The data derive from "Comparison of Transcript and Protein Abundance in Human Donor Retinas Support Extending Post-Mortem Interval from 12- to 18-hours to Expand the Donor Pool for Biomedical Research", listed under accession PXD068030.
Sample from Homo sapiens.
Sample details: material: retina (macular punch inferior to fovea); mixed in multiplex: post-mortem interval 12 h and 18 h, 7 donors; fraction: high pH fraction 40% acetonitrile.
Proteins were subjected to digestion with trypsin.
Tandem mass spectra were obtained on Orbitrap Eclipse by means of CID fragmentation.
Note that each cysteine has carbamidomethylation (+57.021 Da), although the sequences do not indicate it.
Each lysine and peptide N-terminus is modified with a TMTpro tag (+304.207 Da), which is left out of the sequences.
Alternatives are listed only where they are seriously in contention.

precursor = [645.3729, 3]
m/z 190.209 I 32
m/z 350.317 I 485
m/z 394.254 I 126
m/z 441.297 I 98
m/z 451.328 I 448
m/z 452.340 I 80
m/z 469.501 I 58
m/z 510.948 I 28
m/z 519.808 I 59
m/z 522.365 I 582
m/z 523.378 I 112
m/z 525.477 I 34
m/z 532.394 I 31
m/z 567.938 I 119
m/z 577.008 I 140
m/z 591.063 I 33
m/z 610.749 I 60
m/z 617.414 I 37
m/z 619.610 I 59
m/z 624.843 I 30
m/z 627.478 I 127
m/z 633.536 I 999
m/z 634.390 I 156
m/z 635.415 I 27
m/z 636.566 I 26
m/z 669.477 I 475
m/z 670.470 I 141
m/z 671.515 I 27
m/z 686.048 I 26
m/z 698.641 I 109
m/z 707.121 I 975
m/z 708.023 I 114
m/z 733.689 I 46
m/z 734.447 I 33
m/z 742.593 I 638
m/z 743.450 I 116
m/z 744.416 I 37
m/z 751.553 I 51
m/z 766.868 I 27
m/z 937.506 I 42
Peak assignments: 451.328 y1 | 522.365 y2 | 937.506 b5
Sequence: EVAFWTNLFAK
Certainty: 90%
Other candidates: -
Modified residues: only the fixed ones
Elemental formula: C81[13C]14H142N16[15N]4O22
Monoisotopic mass: 1933.0959 Da
Explained intensity: 16%
Cleavages seen: 3 of 10
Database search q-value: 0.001
Protein: Liver carboxylesterase 1 (CES1, P23141)
Stretches of unproven order: E1-W5, T6-F9